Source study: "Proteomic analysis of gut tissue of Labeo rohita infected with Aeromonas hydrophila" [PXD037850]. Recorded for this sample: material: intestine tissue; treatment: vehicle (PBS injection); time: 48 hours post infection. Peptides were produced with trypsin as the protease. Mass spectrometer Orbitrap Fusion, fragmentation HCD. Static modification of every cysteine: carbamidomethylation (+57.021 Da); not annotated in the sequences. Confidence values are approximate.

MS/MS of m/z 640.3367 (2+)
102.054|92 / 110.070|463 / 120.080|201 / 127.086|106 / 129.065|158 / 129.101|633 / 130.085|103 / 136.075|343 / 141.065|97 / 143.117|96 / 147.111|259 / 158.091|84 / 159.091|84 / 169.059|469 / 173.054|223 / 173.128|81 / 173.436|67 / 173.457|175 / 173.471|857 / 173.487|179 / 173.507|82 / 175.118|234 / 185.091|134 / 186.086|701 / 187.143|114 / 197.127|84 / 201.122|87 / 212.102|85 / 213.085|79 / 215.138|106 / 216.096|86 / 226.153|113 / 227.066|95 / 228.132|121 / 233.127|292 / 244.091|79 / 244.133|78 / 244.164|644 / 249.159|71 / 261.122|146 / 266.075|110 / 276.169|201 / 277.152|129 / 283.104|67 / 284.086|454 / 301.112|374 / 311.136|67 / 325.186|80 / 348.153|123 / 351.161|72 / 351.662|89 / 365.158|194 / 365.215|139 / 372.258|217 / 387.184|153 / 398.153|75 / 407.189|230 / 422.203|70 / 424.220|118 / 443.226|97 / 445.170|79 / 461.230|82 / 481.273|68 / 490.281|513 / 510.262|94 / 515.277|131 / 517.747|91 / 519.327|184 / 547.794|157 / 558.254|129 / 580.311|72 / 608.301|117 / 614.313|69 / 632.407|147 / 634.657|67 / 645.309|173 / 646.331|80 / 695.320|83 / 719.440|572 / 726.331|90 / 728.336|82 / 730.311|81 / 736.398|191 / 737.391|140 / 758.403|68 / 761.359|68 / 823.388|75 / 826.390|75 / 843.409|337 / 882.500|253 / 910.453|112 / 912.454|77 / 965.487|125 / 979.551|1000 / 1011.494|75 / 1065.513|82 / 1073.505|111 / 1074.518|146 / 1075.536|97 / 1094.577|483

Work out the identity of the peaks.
[(120.080, "Imm-F"), (129.101, "y1-H2O"), (130.085, "y1-NH3"), (136.075, "Imm-Y"), (147.111, "y1"), (158.091, "a2"), (169.059, "b2-NH3"), (173.128, "int SI-CO"), (185.091, "int DP-CO"), (186.086, "b2"), (201.122, "int SI"), (213.085, "int DP"), (216.096, "int QD-CO"), (226.153, "y2-H2O"), (233.127, "int PY-CO"), (244.091, "int QD"), (244.164, "y2"), (261.122, "int PY"), (276.169, "int FK"), (283.104, "b3-H2O"), (284.086, "b3-NH3"), (301.112, "b3"), (348.153, "int PYS"), (372.258, "y3"), (481.273, "y8-H2O^2"), (490.281, "y8^2"), (519.327, "y4"), (547.794, "y9^2"), (608.301, "int PYSIF"), (632.407, "y5"), (719.440, "y6"), (736.398, "int PYSIFK"), (882.500, "y7"), (979.551, "y8"), (1094.577, "y9")]

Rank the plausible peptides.
GQDPYSIFKPK
Confidence: very strong
Also possible: n/a

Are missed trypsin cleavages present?
The peptide contains none.

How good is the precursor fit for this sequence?
Calculation gives m/z 640.3377, hence an error of -1.6 ppm.